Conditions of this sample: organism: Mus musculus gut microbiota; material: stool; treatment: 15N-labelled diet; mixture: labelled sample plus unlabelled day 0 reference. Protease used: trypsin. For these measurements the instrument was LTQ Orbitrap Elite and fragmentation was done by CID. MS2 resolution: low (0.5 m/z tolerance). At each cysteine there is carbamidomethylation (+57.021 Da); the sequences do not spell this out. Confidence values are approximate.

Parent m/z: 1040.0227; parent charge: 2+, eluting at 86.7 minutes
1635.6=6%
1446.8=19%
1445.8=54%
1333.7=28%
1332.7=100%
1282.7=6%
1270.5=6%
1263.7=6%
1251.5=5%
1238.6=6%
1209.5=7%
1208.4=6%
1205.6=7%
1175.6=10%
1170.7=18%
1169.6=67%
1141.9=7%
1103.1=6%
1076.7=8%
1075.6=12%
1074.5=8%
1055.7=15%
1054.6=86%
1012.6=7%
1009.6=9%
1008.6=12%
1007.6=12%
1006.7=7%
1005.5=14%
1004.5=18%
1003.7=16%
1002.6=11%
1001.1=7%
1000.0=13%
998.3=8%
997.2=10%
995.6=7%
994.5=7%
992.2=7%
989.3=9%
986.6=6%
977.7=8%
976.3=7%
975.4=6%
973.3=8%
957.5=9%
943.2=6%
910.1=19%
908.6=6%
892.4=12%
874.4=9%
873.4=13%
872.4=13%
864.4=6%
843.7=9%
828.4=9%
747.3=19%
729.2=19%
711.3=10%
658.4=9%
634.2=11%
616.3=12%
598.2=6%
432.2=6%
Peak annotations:
y6: 658.4
y8 +GI: 828.4
y9 +E: 957.5
y10 +P: 1054.6
y11 +D: 1169.6
y12 +Y: 1332.7
y13 +I: 1445.8
b6: 634.2
b7 +I: 747.3
b11: 1251.5
b15: 1635.6
b6-H2O: 616.3
b7-H2O: 729.2
b8-H2O: 892.4
y10 13C: 1055.7
y11 13C: 1170.7
y12 13C: 1333.7
y13 13C: 1446.8
Ranking:
#1 SDSTGWIYDPEGIDVALLK: probable, 90%
Bond coverage: 8 of 18 | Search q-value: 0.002 | Measured neutral mass: 2078.031 Da | Specificity: one end was not made by the enzyme